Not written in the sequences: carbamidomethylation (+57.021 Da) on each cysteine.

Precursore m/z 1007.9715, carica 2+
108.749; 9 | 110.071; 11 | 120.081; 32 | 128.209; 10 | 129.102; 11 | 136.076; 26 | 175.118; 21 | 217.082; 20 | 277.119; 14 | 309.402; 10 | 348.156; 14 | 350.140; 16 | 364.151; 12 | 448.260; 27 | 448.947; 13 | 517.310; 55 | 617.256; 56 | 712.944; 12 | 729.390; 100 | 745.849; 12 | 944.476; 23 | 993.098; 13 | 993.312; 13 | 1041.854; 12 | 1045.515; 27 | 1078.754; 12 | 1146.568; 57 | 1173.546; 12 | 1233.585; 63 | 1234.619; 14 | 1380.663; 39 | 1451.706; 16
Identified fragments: y7 at 729.390, y12 at 1233.585, y11 at 1146.568, b6-H2O at 617.256, y5 at 517.310, y13 at 1380.663, imm F at 120.081, y10 at 1045.515, y9 at 944.476, y1 at 175.118, b2 at 217.082, y14 at 1451.706, int EF at 277.119, int FEA at 348.156, b3 at 364.151
Possible peptides:
1. SEFEAAFSTTTNPDGAITR (99%)
Elemental formula: C86H131N23O33
Matched intensity: 70%
Bonds covered: 11 of 18
Taxon: Trypanosoma brucei
Order not fixed by the main ion series: S1-E2, E4-A5, T11-N12, P13-D14, G15-T18

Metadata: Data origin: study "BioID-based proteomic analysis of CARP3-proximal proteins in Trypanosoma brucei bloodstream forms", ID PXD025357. Taxonomy: Trypanosoma brucei. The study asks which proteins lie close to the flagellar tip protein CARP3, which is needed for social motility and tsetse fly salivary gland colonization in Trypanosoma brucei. Experimental condition: material: cells; time: bloodstream form. Proteolytic enzyme: trypsin. Measurements were performed with Q Exactive as the instrument. Multiply charged fragments may be listed at their singly charged m/z, since the data were charge-deconvoluted.